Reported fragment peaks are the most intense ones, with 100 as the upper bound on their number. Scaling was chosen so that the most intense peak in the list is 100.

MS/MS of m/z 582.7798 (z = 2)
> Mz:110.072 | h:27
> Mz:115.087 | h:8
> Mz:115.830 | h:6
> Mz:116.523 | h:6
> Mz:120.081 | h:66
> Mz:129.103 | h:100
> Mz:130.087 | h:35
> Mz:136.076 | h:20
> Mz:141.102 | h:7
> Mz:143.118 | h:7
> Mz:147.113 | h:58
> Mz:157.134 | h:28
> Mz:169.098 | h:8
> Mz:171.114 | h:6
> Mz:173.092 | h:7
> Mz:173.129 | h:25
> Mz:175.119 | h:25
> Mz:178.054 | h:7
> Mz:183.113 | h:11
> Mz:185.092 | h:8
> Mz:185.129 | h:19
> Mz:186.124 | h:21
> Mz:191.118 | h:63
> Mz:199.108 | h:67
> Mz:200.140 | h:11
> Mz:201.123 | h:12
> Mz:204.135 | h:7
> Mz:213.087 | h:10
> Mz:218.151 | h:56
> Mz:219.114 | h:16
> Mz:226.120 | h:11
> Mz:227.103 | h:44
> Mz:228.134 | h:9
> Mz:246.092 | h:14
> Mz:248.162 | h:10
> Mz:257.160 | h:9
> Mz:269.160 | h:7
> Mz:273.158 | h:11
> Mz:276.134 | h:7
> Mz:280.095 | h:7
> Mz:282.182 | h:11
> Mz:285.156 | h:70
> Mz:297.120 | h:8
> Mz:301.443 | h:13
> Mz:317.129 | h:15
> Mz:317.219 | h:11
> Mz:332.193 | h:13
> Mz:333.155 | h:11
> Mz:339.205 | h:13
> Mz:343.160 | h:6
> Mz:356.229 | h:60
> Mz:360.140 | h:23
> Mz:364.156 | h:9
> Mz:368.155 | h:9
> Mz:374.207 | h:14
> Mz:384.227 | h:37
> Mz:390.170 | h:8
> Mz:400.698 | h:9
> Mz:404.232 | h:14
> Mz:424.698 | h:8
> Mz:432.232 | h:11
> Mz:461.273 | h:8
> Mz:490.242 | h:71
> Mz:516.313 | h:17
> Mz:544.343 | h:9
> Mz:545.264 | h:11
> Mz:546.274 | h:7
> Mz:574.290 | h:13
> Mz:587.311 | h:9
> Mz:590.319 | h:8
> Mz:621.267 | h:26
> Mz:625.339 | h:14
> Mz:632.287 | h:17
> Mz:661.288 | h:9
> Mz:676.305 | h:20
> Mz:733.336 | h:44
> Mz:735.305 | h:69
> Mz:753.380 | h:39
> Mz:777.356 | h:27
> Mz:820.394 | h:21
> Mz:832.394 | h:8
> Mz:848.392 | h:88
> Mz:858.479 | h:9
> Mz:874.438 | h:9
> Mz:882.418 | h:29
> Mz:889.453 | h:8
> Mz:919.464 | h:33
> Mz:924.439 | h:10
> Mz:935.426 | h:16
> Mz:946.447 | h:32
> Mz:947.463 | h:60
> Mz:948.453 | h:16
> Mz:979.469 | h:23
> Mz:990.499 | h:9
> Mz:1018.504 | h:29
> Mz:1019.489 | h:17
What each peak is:
mz,ion
360.14,y(3) +PED
632.29,y(6) +SGK
733.34,y(7) +T
946.45,y(10) +GGV
219.11,b(2) +AF
276.13,b(3) +G
333.16,b(4) +G
191.12,a(2)
120.08,Imm-F
Suggested sequence: AFGGVTSGKPED [0.90]
Modified residues: none
Molecular formula: C50H77N13O19
Calculated mass: 1163.5459 Da
Share of listed intensity explained: 13%
Bond coverage: 6 of 11
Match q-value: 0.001
Protein: Complex I assembly factor ACAD9, mitochondrial (acad9, Q1ED16)
Taxon: Danio rerio
Precursor neutral mass: 1163.545 Da

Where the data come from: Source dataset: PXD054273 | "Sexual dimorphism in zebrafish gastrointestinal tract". The sample was taken from Danio rerio. GI tract homogenized in 1% SDS with sonication; proteins run ~2 cm into 12% SDS-PAGE, in-gel reduction, alkylation and trypsin digestion; peptides extracted with formic acid/acetonitrile; label-free LC-MS/MS on Q Exactive HF. Sample details: material: gastrointestinal tract. Cleavage enzyme: trypsin. MS instrument: Q Exactive HF | fragmentation: HCD.